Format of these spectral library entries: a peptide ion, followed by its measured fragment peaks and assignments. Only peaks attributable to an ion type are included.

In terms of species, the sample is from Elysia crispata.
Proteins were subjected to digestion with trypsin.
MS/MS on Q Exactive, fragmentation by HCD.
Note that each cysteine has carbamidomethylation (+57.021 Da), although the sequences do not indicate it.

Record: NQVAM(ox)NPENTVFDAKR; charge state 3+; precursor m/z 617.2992
175.119 = 77.7% y1+
226.082 = 57.3% b2-NH3+
243.109 = 90.3% b2+
333.122 = 15.3% int AM(ox)N
341.147 = 16.0% int NPE
342.178 = 34.8% b3+
374.251 = 62.2% y3+
489.278 = 20.7% y4+
588.809 = 16.8% y10++
610.295 = 21.4% b6-CH4SO+
636.347 = 100.0% y5+
674.294 = 23.4% b6+
735.416 = 44.9% y6+
836.471 = 32.4% y7+
933.477 = 17.6% y8-NH3+
950.510 = 64.3% y8+
1079.549 = 18.1% y9+
1159.587 = 15.8% y10-NH3+
1176.608 = 67.1% y10+
P(correct): 0.99